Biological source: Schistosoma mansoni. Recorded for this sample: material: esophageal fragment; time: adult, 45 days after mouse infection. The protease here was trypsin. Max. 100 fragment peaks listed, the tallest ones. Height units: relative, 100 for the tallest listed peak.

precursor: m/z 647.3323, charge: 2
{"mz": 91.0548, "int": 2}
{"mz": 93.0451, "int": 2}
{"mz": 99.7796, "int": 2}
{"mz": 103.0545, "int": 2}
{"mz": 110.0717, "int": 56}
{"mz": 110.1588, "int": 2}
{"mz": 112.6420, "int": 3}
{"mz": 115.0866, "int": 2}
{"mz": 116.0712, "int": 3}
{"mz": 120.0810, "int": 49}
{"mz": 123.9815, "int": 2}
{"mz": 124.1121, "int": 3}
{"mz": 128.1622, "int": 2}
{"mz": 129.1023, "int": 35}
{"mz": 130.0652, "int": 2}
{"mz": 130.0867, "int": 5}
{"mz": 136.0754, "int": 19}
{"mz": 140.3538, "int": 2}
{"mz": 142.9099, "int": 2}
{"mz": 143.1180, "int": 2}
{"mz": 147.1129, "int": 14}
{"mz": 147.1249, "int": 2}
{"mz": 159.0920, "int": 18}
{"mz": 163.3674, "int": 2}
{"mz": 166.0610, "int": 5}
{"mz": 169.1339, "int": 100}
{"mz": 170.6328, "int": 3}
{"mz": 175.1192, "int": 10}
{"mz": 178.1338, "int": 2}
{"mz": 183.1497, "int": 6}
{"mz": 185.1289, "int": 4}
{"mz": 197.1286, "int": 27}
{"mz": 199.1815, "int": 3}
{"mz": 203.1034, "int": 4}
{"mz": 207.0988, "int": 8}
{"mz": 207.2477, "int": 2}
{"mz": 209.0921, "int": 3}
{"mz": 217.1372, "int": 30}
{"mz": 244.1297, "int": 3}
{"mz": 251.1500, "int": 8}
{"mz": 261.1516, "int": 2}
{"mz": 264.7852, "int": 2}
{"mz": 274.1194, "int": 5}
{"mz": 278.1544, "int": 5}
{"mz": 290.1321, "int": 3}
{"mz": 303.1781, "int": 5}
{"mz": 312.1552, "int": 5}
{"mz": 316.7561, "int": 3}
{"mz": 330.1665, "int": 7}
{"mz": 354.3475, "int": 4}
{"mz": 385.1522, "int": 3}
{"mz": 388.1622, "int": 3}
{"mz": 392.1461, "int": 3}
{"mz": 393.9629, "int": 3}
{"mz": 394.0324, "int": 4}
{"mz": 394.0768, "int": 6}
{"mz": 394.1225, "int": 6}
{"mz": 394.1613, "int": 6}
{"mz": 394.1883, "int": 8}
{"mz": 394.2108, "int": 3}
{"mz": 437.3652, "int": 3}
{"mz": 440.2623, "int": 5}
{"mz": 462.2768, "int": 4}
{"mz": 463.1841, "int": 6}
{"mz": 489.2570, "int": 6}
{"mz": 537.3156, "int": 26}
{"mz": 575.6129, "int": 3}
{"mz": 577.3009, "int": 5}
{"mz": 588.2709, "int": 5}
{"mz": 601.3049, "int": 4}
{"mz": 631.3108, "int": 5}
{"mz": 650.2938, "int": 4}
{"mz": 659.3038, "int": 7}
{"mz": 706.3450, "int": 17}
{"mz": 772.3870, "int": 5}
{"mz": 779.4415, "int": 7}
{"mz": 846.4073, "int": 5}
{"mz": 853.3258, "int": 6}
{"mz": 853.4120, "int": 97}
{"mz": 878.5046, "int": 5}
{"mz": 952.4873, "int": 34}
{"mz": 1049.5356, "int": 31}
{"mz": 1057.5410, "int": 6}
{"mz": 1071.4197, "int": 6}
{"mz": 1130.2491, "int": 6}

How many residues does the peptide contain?
Number of residues: 11.

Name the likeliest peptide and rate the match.
LMPVFEDALMK
Estimated confidence: very high

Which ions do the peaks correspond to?
imm. F: 120.0810
y1-H2O: 129.1023
y1-NH3: 130.0867
y1: 147.1129
a2: 217.1372
y2: 278.1544
internal FED: 392.1461
y4: 462.2768
internal FEDA: 463.1841
y5: 577.3009
internal PVFED: 588.2709
internal PVFEDA: 659.3038
y6: 706.3450
y7: 853.4120
y8: 952.4873
y9: 1049.5356

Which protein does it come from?
Spc7 domain-containing protein (A0A5K4FCC7), residues 1756 to 1766; the same sequence is also encoded elsewhere (other genes: 1).

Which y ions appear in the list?
y1, y2, y4, y5, y6, y7, y8 and y9.

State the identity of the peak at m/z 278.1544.
For m/z 278.1544, the assignment is y2: the last 2 residues (MK), charge 1+.